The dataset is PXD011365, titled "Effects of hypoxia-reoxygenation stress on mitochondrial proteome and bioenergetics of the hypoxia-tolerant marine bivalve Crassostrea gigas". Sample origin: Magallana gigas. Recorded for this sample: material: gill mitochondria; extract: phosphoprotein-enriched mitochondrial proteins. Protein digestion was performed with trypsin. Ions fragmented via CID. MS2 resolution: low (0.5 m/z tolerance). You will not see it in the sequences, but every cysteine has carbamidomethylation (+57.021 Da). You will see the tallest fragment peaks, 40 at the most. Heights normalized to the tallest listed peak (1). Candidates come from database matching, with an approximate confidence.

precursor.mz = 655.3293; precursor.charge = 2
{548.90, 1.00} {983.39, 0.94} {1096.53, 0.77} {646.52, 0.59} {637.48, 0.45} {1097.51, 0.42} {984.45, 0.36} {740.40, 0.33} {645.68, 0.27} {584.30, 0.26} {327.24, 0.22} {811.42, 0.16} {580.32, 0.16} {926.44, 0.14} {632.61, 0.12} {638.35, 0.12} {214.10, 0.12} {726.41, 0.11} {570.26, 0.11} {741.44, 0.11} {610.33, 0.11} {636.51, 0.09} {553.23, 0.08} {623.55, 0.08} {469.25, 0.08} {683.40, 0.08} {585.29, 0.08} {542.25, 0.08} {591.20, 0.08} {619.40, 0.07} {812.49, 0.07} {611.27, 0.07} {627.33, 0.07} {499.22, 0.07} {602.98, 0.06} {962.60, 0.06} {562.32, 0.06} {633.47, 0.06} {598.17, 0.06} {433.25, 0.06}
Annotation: 548.90 y10^2+ | 983.39 y9 | 1096.53 y10 | 646.52 parent-H2O^2+ | 1097.51 y10 M+1 | 984.45 y9 M+1 | 740.40 y6 | 584.30 y4 | 327.24 b3 | 811.42 y7 | 926.44 y8 | 214.10 b2 | 726.41 b8 | 570.26 b6 | 741.44 y6 M+1 | 610.33 b7-NH3 | 553.23 b6-NH3 | 469.25 y3 | 683.40 y5 | 585.29 y4 M+1 | 542.25 a6 | 812.49 y7 M+1 | 627.33 b7 | 499.22 b5 | 598.17 y11^2+
Ranking:
#1 NVIGDAGVDFFR | 0.99
Chemical formula: C59H88N16O18
Matched intensity: 78%
Cleavages seen: 9 of 11
Organism: Magallana gigas
Measured neutral mass: 1308.644 Da
Order not shown by the fragments: F10-R12